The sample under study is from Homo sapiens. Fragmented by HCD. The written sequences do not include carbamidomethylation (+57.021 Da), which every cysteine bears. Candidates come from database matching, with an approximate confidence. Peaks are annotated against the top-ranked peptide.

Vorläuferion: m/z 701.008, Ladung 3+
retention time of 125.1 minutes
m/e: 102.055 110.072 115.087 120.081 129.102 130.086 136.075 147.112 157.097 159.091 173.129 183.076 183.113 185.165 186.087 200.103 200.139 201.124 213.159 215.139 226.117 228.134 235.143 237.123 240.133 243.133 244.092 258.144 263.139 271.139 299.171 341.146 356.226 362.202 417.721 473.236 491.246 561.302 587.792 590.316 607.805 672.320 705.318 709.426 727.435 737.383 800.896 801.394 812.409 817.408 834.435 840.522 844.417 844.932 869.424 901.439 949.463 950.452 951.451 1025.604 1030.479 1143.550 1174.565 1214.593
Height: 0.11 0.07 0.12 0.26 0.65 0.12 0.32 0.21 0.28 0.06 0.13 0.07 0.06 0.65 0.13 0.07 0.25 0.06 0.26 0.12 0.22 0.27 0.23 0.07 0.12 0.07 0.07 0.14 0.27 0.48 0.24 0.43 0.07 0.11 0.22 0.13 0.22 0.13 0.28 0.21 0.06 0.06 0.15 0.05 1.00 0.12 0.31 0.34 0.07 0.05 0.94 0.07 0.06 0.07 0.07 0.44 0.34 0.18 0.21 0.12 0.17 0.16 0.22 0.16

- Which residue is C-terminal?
  Residue: lysine (K).

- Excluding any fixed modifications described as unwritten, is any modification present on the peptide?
  Negative.

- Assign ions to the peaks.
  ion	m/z
y1	147.112
y3	362.202
y4	491.246
y5	590.316
y6	737.383
y7	834.435
y7^2	417.721
y8	949.463
y10	1174.565
y10^2	587.792
b2	157.097
b3	271.139
y1-17	130.086
y4-18	473.236
y4-18^2	237.123
y7-17	817.408
a2	129.102
int PQD	341.146
E immonium	102.055
F immonium	120.081

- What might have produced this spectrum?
    GVNIDSLNNPQDPFVENTK | 0.90